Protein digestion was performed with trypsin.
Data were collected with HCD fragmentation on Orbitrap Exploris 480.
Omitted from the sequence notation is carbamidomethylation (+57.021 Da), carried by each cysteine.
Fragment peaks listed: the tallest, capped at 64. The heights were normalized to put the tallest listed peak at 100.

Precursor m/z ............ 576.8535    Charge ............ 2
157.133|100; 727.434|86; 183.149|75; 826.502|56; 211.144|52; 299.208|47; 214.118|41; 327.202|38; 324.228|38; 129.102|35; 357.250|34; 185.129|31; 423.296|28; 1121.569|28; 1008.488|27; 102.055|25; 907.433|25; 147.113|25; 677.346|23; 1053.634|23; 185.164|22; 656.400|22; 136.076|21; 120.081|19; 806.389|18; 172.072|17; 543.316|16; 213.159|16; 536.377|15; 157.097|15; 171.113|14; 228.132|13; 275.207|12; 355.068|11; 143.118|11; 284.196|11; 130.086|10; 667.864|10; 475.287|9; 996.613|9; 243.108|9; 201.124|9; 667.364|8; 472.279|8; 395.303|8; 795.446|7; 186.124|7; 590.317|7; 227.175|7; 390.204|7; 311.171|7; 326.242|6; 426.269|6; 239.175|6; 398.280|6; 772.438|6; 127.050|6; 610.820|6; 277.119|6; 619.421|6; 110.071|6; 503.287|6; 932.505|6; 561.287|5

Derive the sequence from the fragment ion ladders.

The precursor ion at m/z 576.8535 carries charge 2+, so its neutral mass is 1151.692 Da.

Beginning at water plus a proton (19.018), read the y ions from the C-terminus:
y1 147.113: +128.095 = K
y3 357.250: +210.137 = a gap consistent with L/I + P
y4 472.279: +115.029 = D
y5 543.316: +71.037 = A
y6 656.400: +113.084 = L/I
y7 727.434: +71.034 = A
y8 826.502: +99.068 = V
y10 996.613: +170.111 = a gap consistent with A + V, or G + L/I
y11 1053.634: +57.021 = G
MH+ minus the last y ion: 99.07 = V

With a proton (1.007) as the starting point, the b ladder from the N-terminus reads:
b ion 157.097: +156.090 = a gap consistent with R, or G + V
b ion 214.118: +57.021 = G
b ion 327.202: +113.084 = L/I
b ion 426.269: +99.067 = V

Partial sequence: VGGLVALAD<210.137>K. Any L could be I.

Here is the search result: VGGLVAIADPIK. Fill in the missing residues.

210.137: PI, 210.137 by calculation
Total: 1151.691 Da calculated, 1151.692 Da from the precursor.

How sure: high
Labelled peaks: 727.434 y7, 826.502 y8, 299.208 a4, 214.118 b3, 327.202 b4, 129.102 a2, 357.250 y3, 147.113 y1, 1053.634 y11, 656.400 y6, 543.316 y5, 157.097 b2, 228.132 internal GGL, 284.196 internal LVA, 130.086 y1-NH3, 996.613 y10, 472.279 y4, 186.124 a3, 426.269 b5
Another precursor seems to contribute: AIPILVLTTESDAEKK [z=3] - 185.129 b2, 275.207 y2, 475.287 y4, 590.317 y5, 677.346 y6, 806.389 y7, 907.433 y8, 1008.488 y9, 1121.569 y10